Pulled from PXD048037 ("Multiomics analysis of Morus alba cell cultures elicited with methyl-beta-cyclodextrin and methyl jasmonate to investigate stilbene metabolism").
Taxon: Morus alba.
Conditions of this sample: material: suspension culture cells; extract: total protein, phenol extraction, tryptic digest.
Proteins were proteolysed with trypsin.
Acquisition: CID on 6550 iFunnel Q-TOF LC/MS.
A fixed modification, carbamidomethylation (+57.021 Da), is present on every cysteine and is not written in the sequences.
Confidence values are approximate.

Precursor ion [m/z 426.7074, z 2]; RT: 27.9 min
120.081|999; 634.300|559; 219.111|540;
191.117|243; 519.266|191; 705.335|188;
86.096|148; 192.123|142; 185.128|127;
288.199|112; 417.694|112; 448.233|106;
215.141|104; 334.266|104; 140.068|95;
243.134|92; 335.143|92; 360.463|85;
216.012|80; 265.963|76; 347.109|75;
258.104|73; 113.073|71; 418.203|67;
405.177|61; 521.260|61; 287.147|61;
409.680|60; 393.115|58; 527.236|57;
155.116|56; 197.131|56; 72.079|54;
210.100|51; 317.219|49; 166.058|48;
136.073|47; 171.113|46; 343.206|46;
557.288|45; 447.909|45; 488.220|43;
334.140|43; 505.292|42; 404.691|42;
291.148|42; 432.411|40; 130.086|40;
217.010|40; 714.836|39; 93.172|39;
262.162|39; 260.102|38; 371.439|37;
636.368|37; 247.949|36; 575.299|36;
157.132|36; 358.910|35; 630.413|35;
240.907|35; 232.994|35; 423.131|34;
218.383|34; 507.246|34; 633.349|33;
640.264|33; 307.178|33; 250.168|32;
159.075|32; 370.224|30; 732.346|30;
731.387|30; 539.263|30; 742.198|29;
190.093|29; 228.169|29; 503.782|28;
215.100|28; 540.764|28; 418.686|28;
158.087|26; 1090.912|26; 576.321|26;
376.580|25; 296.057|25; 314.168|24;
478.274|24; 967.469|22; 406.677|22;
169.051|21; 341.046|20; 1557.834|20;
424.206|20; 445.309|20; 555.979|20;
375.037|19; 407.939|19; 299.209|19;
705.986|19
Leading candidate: FADACLR
Confidence: secure
Modifications: only the fixed ones; Chemical formula: C36H57N11O11S; Precursor error: +5.0 ppm; Explained intensity: 46%; Backbone bonds with an ion: 5 of 6; Observed mass: 851.400 Da; Order not shown by the fragments: L6-R7
Fragment assignments: 288.199: y2, 448.233: y3, 519.266: y4, 634.300: y5, 705.335: y6, 219.111: b2, 334.140: b3, 405.177: b4, 191.117: a2, 417.694: p-H2O 2+, 86.096: imm L/I, 120.081: imm F